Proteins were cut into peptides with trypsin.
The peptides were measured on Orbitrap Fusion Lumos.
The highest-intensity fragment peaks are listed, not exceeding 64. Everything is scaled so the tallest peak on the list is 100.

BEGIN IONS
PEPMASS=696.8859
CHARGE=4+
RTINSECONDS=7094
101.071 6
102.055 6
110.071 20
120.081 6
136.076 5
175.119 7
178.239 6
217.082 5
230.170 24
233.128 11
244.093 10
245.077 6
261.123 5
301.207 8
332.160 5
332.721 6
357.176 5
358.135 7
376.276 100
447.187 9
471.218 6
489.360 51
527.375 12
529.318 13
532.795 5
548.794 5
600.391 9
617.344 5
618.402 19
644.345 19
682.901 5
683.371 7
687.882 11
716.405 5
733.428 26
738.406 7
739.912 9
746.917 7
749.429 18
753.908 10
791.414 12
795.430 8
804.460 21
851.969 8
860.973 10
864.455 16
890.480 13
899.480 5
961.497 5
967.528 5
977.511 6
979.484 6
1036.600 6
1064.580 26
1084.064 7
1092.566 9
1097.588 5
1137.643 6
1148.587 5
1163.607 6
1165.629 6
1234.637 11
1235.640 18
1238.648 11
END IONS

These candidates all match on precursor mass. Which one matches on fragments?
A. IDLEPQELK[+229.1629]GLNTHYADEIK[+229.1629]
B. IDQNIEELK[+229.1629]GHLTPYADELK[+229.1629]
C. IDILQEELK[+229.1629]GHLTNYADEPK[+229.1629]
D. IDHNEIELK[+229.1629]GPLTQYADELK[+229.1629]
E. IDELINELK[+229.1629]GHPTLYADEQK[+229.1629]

Candidate B. For the b and y ions, the match counts are 8 for A, 16 for B, 2 for C, 9 for D and 1 for E.

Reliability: 0.99
Explained peaks:
| m/z | ion |
|---|---|
| 101.071 | imm(Q) |
| 102.055 | imm(E) |
| 110.071 | imm(H) |
| 136.076 | imm(Y) |
| 217.082 | internal DE-CO |
| 230.170 | intact tag |
| 233.128 | internal PY-CO |
| 244.093 | internal DQ |
| 245.077 | internal DE |
| 261.123 | internal PY |
| 332.160 | internal PYA |
| 357.176 | b3 |
| 358.135 | internal DQN |
| 376.276 | y1 |
| 447.187 | internal PYAD |
| 471.218 | b4 |
| 489.360 | y2 |
| 532.795 | y7²⁺ |
| 600.391 | y3-H2O |
| 618.402 | y3 |
| 716.405 | y4-NH3 |
| 733.428 | y4 |
| 753.908 | b11²⁺ |
| 804.460 | y5 |
| 851.969 | b13-H2O²⁺ |
| 860.973 | b13²⁺ |
| 967.528 | y6 |
| 1036.600 | y14²⁺ |
| 1064.580 | y7 |
| 1084.064 | b17²⁺ |
| 1148.587 | b18²⁺ |
| 1165.629 | y8 |